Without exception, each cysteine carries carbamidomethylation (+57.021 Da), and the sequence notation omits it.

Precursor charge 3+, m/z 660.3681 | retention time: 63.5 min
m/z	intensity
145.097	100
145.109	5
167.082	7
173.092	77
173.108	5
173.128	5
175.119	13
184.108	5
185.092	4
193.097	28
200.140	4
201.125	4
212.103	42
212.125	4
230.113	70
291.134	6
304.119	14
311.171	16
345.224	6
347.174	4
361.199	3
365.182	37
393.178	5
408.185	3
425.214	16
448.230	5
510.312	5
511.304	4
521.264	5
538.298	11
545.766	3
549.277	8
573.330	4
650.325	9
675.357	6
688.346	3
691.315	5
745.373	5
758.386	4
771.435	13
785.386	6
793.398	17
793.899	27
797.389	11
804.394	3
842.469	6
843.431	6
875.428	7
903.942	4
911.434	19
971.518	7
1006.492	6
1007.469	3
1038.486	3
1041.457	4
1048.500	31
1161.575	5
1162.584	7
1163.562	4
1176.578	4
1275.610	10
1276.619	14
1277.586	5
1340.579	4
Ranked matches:
1) SLKPGALNNLEAPTIDGLR (prob. 90%)
Molecular formula: C86H147N25O28
Calculated mass: 1978.0847 Da
Mass error: -1.1 ppm
Backbone bonds with an ion: 7 of 18
Protein match: STAM-binding protein (STAMBP, F6PXF3)
Position in protein: 258-276
Taxon: Bos taurus
Measured neutral mass: 1978.082 Da
Residues the ladder does not order: S1-L2, K3-L10, P13-T14, I15-D16, G17-L18
Peak identities:
145.097	100	?
145.109	5	?
167.082	7	?
173.092	77	?
173.108	5	?
173.128	5	a2
175.119	13	y1
184.108	5	?
185.092	4	?
193.097	28	?
200.140	4	?
201.125	4	b2
212.103	42	?
212.125	4	?
230.113	70	?
291.134	6	?
304.119	14	?
311.171	16	?
345.224	6	y3
347.174	4	?
361.199	3	?
365.182	37	?
393.178	5	?
408.185	3	?
425.214	16	?
448.230	5	?
510.312	5	?
511.304	4	?
521.264	5	?
538.298	11	?
545.766	3	?
549.277	8	?
573.330	4	y5
650.325	9	?
675.357	6	?
688.346	3	?
691.315	5	?
745.373	5	?
758.386	4	?
771.435	13	y7
785.386	6	?
793.398	17	?
793.899	27	?
797.389	11	?
804.394	3	?
842.469	6	y8
843.431	6	?
875.428	7	?
903.942	4	?
911.434	19	?
971.518	7	y9
1006.492	6	?
1007.469	3	?
1038.486	3	?
1041.457	4	?
1048.500	31	?
1161.575	5	?
1162.584	7	?
1163.562	4	?
1176.578	4	?
1275.610	10	?
1276.619	14	?
1277.586	5	?
1340.579	4	?

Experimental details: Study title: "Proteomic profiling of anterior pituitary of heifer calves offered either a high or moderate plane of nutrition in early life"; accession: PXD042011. The sample analysed here came from Bos taurus. Sample conditions: material: anterior pituitary; time: 21 weeks of age. Digested with trypsin. The mass spectrometer used was Q Exactive HF, with HCD as the fragmentation method.